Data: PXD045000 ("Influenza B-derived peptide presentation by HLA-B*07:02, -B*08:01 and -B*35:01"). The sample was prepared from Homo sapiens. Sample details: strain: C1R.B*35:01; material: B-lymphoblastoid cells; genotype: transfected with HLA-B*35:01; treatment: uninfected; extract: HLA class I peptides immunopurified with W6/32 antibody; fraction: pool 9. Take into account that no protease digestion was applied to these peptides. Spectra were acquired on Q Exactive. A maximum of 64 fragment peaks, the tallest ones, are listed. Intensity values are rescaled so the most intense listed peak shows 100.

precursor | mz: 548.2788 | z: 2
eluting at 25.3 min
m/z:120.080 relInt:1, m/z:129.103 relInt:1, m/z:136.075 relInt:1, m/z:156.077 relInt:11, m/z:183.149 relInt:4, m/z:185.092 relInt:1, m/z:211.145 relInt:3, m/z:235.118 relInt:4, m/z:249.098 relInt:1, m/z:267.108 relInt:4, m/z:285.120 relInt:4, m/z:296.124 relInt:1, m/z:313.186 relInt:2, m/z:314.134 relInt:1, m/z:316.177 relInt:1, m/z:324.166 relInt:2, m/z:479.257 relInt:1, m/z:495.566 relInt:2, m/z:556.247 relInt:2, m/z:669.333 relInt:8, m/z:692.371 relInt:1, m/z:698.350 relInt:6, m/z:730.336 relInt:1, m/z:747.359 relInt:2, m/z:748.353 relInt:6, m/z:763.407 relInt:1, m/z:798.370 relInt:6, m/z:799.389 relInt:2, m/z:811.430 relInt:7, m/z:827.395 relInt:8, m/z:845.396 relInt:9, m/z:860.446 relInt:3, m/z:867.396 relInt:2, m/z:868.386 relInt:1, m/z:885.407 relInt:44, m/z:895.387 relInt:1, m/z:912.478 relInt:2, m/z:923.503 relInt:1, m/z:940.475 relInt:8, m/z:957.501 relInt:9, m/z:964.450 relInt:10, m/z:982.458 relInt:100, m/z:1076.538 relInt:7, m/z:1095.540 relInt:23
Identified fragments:
* 156.08 = y1
* 183.15 = a2
* 185.09 = int PS
* 211.15 = b2
* 267.11 = y2-H2O
* 285.12 = y2
* 296.12 = int PSE-H2O
* 314.13 = int PSE
* 556.25 = y4
* 669.33 = y5
* 698.35 = int PSELRD
* 798.37 = y6
* 811.43 = b7
* 867.40 = y7-H2O
* 868.39 = y7-NH3
* 885.41 = y7
* 912.48 = a8
* 940.48 = b8
* 964.45 = y8-H2O
* 982.46 = y8
* 1095.54 = parent
Match: LPSELRDEH, almost certain, 99%
Precursor mass error: +6.8 ppm
Matched intensity: 79%
Bond coverage: 7 of 8
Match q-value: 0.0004
Observed mass: 1094.543 Da
Stretches of unproven order: R6-D7